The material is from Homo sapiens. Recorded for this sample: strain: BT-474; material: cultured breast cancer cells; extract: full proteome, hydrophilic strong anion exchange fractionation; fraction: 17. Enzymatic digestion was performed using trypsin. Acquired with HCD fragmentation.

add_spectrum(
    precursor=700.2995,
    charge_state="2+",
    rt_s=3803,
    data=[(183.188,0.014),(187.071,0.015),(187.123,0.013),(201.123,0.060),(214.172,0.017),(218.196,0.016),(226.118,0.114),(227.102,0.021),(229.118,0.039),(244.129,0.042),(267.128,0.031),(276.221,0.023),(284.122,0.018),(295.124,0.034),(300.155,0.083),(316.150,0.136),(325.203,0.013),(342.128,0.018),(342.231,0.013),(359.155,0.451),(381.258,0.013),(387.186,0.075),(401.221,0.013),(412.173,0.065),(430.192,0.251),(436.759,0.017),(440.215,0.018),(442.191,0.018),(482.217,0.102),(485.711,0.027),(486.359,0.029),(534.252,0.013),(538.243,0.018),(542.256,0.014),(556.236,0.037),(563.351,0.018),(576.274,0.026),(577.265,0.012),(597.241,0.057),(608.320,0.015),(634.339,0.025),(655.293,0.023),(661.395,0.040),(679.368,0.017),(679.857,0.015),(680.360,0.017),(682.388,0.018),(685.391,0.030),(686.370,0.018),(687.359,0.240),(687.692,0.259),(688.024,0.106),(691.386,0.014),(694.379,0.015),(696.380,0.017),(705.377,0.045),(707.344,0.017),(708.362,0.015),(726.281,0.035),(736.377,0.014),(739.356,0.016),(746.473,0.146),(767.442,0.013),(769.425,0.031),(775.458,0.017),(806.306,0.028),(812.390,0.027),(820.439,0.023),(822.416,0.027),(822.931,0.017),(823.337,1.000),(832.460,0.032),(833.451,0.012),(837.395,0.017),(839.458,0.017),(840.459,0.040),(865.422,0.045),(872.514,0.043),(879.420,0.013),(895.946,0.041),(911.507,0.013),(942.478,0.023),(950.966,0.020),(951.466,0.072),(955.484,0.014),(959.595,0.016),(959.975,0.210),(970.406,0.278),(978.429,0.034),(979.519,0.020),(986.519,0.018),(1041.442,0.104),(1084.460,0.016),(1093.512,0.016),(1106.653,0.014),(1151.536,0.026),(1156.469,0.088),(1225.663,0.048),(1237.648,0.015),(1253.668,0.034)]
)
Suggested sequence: (+43.01)-SLDAFPEDFC(+57.02)R - near certain
Mods: carbamylation on the N-terminus and carbamidomethylation on C10
Calculated monoisotopic mass: 1398.5874 Da
Precursor mass error: -2.1 ppm
Intensity explained: 51%
Species: Homo sapiens
Peaks accounted for: y(3) at 482.217, y(4) at 597.241, y(5) at 726.281, y(6) at 823.337, y(6)++ at 412.173, y(7) at 970.406, y(7)++ at 485.711, y(8) at 1041.442, y(9) at 1156.469, b(2) at 244.129, b(3) at 359.155, b(4) at 430.192, b(5) at 577.265, y(6)-NH3 at 806.306, b(2)-H2O at 226.118, internal-DA at 187.071, internal-LD-CO at 201.123, internal-PE at 227.102, internal-LD at 229.118, internal-LDA at 300.155, internal-PED at 342.128